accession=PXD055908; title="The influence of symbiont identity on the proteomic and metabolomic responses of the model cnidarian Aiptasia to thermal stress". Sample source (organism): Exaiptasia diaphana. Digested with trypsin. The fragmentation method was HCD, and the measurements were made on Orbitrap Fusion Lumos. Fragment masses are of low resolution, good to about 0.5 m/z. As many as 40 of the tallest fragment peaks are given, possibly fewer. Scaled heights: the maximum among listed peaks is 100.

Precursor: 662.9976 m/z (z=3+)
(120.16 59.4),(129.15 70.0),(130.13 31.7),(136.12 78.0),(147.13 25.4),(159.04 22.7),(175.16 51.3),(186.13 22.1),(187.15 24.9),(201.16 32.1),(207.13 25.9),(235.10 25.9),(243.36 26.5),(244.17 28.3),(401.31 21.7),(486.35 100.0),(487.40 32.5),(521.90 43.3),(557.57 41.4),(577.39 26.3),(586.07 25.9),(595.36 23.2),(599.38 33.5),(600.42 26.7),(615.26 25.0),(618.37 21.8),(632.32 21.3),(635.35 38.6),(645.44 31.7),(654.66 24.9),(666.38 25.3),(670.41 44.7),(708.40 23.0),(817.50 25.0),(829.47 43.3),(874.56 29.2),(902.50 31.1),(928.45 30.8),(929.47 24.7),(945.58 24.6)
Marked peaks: 120.16 imm(F) | 136.12 imm(Y) | 175.16 y1 | 401.31 b4 | 486.35 y4 | 487.40 y4 iso1 | 521.90 b9^2+ | 557.57 b10^2+ | 586.07 b11^2+ | 595.36 b5 | 599.38 y5 | 666.38 b6 | 670.41 y6 | 817.50 y7 | 829.47 y15^2+ or b7 | 874.56 y8 | 928.45 b8 | 945.58 y9
Top hit: SQNAH(cam)AYVNAGFAIPVDR (prob. 0.55) / (cam)-SQNAHAYVNAGFAIPVDR (prob. 0.35)
Measured neutral mass: 1985.971 Da